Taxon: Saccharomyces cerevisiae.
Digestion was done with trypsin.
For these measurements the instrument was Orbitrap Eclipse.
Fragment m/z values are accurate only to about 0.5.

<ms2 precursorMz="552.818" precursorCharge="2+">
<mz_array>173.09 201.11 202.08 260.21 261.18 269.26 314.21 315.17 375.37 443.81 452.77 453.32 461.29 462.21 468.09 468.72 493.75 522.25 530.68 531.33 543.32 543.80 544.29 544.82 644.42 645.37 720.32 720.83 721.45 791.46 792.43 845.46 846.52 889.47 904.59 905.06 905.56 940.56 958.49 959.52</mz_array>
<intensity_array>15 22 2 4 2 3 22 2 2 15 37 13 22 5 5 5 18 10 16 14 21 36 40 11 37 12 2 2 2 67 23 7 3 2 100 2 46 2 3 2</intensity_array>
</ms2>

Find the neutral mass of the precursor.
Taking the proton mass 1.00728 off the m/z and then multiplying by 2 gives 1103.621 Da.

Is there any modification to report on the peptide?
No modifications to list.

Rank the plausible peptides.
SILFTPADIK - confident

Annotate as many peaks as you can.
a_2 at 173.09, b_2 at 201.11, y_2 at 260.21, b_3 at 314.21, y_8-H2O 2+ at 443.81, y_8 2+ at 452.77, b_4 at 461.29, b_4 M+1 at 462.21, y_5 at 543.32, p-H2O 2+ at 543.80, y_6 at 644.42, y_6 M+1 at 645.37, y_7 at 791.46, y_7 M+1 at 792.43, b_8 at 845.46, b_8 M+1 at 846.52, y_8 at 904.59, b_9-H2O at 940.56, b_9 at 958.49, b_9 M+1 at 959.52

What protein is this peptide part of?
Serine/threonine-protein kinase KIN28 (KIN28, P06242), residues 98 to 107.